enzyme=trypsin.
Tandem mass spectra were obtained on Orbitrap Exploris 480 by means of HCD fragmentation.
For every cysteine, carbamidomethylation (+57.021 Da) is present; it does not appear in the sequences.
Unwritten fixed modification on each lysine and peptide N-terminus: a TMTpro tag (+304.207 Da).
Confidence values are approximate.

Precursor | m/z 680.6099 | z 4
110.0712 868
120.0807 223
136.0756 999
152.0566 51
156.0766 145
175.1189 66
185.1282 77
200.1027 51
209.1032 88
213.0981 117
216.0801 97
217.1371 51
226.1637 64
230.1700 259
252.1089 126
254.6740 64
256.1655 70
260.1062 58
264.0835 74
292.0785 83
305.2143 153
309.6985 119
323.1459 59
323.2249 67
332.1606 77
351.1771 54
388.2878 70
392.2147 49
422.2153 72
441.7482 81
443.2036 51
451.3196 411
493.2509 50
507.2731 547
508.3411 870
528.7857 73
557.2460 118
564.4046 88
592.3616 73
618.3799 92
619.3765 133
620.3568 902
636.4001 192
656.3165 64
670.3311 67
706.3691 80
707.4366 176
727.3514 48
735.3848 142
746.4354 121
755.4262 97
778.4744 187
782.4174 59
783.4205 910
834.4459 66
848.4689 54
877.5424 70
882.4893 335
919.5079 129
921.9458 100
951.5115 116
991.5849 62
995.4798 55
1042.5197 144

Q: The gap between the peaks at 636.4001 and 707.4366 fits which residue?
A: Measured gap 71.0365 versus residue mass 71.0371: a match to alanine (A).

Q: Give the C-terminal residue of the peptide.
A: Lysine [K].

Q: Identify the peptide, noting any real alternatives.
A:
1. SDIYVCMISFAHNVAAQGK (confidence 99%)

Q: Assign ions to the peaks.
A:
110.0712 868 imm. H
120.0807 223 imm. F
136.0756 999 imm. Y
152.0566 51 unassigned
156.0766 145 unassigned
175.1189 66 unassigned
185.1282 77 unassigned
200.1027 51 int AQ
209.1032 88 int AH
213.0981 117 unassigned
216.0801 97 unassigned
217.1371 51 unassigned
226.1637 64 y1++
230.1700 259 unassigned
252.1089 126 int HN
254.6740 64 y2++
256.1655 70 unassigned
260.1062 58 int VC
264.0835 74 int CM-CO
292.0785 83 int CM
305.2143 153 tag ion
309.6985 119 unassigned
323.1459 59 int AHN
323.2249 67 unassigned
332.1606 77 unassigned
351.1771 54 int HNV
388.2878 70 unassigned
392.2147 49 unassigned
422.2153 72 int AHNV
441.7482 81 unassigned
443.2036 51 int SFAH
451.3196 411 y1
493.2509 50 unassigned
507.2731 547 b2
508.3411 870 y2
528.7857 73 unassigned
557.2460 118 unassigned
564.4046 88 unassigned
592.3616 73 a3
618.3799 92 unassigned
619.3765 133 y3-NH3
620.3568 902 b3
636.4001 192 y3
656.3165 64 unassigned
670.3311 67 unassigned
706.3691 80 unassigned
707.4366 176 y4
727.3514 48 unassigned
735.3848 142 unassigned
746.4354 121 unassigned
755.4262 97 a4
778.4744 187 y5
782.4174 59 unassigned
783.4205 910 b4
834.4459 66 unassigned
848.4689 54 unassigned
877.5424 70 y6
882.4893 335 b5
919.5079 129 unassigned
921.9458 100 b13++
951.5115 116 unassigned
991.5849 62 y7
995.4798 55 unassigned
1042.5197 144 b6

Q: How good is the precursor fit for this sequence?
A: -0.5 ppm, based on a calculated m/z of 680.6102.

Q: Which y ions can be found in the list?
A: y1, y2, y3, y4, y5, y6 and y7.

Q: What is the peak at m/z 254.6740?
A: The peak at m/z 254.6740 comes from y2++, that is, the last 2 residues (GK), charge 2+.